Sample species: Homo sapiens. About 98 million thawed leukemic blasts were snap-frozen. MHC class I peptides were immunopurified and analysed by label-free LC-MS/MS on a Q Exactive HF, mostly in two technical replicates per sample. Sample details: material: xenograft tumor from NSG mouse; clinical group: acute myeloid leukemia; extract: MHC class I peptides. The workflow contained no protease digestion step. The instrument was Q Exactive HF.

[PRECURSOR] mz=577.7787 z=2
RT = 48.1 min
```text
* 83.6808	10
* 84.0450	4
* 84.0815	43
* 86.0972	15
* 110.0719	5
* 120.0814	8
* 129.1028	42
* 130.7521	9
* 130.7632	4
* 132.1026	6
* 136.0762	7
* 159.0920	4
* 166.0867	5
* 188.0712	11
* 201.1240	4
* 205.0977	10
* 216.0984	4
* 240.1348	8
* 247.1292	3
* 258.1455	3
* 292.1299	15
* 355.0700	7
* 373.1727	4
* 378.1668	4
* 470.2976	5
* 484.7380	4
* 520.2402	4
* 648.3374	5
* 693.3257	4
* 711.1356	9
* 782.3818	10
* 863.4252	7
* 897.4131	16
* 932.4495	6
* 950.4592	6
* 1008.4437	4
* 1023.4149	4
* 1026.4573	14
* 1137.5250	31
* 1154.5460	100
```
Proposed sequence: KEDFKSQSW, 99%
Modifications: none; Chemical formula: C52H75N13O17; Intensity explained: 58%; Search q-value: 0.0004; Observed mass: 1153.543 Da; Order taken from the database: S6-Q7
Peaks accounted for:
84.0450,immonium E-18
84.0815,immonium K-17
120.0814,immonium F
159.0920,immonium W
205.0977,y1
240.1348,b2-18
258.1455,b2
292.1299,y2
373.1727,b3
520.2402,b4
648.3374,b5
782.3818,y6
863.4252,b7
897.4131,y7
932.4495,b8-18
950.4592,b8
1008.4437,y8-18
1026.4573,y8
1154.5460,prec